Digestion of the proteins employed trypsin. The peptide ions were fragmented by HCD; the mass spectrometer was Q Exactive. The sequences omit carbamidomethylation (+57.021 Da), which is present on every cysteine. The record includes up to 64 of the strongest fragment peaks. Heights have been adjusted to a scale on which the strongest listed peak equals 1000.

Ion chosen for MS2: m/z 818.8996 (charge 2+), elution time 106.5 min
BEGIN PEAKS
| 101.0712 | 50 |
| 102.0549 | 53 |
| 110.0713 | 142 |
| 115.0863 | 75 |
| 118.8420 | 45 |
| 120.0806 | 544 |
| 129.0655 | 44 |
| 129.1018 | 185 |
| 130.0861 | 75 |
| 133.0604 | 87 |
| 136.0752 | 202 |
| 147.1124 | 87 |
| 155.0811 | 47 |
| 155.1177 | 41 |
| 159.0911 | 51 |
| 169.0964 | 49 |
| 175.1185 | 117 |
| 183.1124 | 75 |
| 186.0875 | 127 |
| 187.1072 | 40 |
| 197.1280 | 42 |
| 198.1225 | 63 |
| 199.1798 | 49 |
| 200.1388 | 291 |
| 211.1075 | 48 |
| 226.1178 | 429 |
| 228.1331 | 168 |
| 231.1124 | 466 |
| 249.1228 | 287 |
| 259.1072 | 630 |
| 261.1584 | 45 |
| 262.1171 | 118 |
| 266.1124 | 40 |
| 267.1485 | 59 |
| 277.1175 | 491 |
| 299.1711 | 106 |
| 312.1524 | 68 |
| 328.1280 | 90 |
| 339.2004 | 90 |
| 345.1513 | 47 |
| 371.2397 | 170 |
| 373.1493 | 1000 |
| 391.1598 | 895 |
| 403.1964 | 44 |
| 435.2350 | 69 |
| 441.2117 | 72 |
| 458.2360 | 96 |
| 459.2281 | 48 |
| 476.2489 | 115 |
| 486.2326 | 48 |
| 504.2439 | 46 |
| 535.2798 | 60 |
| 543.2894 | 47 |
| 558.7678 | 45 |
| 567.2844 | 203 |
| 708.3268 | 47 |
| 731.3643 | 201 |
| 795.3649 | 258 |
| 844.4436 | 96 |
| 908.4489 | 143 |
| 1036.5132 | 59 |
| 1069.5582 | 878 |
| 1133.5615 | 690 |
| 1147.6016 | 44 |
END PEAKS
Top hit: EFNIPQISTGDM(+15.99)LR
How sure: 99%
Error: -4.9 ppm
Order taken from the database: E1-F2, T9-D11, M12-L13
Fragment assignments:
* 175.1185 = y1
* 435.2350 = y3
* 708.3268 = y6
* 795.3649 = y7
* 908.4489 = y8
* 1036.5132 = y9
* 1133.5615 = y10
* 567.2844 = y10 2+
* 277.1175 = b2
* 391.1598 = b3
* 504.2439 = b4
* 371.2397 = y3-CH4SO
* 543.2894 = y5-CH4SO
* 731.3643 = y7-CH4SO
* 1069.5582 = y10-CH4SO
* 558.7678 = y10-NH3 2+
* 259.1072 = b2-H2O
* 373.1493 = b3-H2O
* 486.2326 = b4-H2O
* 102.0549 = a1
* 249.1228 = a2
* 476.2489 = a4
* 198.1225 = internal PQ-CO
* 200.1388 = internal NI-CO
* 226.1178 = internal PQ
* 228.1331 = internal NI
* 262.1171 = internal FN
* 339.2004 = internal IPQ
* 101.0712 = immonium Q
* 120.0806 = immonium F